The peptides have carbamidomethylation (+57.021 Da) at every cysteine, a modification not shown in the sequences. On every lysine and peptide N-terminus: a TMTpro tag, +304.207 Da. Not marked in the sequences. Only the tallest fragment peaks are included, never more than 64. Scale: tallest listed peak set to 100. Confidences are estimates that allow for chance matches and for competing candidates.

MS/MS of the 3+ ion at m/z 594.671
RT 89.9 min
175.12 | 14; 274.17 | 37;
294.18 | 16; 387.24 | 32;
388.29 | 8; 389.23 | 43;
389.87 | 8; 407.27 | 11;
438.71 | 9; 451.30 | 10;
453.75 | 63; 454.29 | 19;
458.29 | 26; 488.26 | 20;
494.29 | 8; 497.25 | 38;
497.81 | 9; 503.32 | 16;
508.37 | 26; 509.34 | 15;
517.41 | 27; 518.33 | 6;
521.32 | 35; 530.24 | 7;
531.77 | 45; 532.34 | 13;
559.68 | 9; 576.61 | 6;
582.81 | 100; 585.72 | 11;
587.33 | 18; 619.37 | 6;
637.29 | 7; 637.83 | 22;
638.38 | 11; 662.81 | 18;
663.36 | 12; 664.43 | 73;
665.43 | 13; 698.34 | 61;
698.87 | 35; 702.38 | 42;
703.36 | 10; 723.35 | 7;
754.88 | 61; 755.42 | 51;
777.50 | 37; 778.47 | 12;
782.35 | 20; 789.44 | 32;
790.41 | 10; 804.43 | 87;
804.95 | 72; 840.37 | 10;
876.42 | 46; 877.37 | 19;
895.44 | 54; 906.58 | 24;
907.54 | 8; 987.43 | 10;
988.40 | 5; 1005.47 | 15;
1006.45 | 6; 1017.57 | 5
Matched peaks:
m/z 175.12: y1
m/z 274.17: y2
m/z 387.24: y3
m/z 458.29: y4
m/z 587.33: y5
m/z 294.18: y5++
m/z 702.38: y6
m/z 789.44: y7
m/z 876.42: y8
m/z 438.71: y8++
m/z 1005.47: y9
m/z 503.32: y9++
m/z 559.68: y10++
m/z 517.41: b2
m/z 664.43: b3
m/z 777.50: b4
m/z 906.58: b5
m/z 497.25: b6++
m/z 662.81: b9++
m/z 698.34: b10++
m/z 754.88: b11++
m/z 804.43: b12++
m/z 987.43: y9-H2O
m/z 494.29: y9-H2O++
m/z 488.26: b6-H2O++
m/z 531.77: b7-H2O++
m/z 388.29: y3 iso1
m/z 518.33: b2 iso1
m/z 665.43: b3 iso1
m/z 703.36: y6 iso1
m/z 778.47: b4 iso1
m/z 790.41: y7 iso1
m/z 877.37: y8 iso1
m/z 907.54: b5 iso1
m/z 1006.45: y9 iso1
Proposed peptide: IVFLESSDEALVR [high, 99%]
Molecular formula: C74[13C]7H133N17[15N]2O25
Calculated mass: 1780.9896 Da
Intensity explained: 57%
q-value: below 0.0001
Neutral mass: 1780.991 Da
Order not shown by the fragments: I1-V2

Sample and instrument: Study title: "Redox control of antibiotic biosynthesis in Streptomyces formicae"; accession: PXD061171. Taxon: Streptomyces formicae. Experimental condition: material: whole-cell biomass; medium: SFM agar; time: 5 days growth. Protease used: trypsin. Fragmentation was carried out by CID, with Orbitrap Eclipse as the instrument. Fragment tolerance: 0.5 m/z.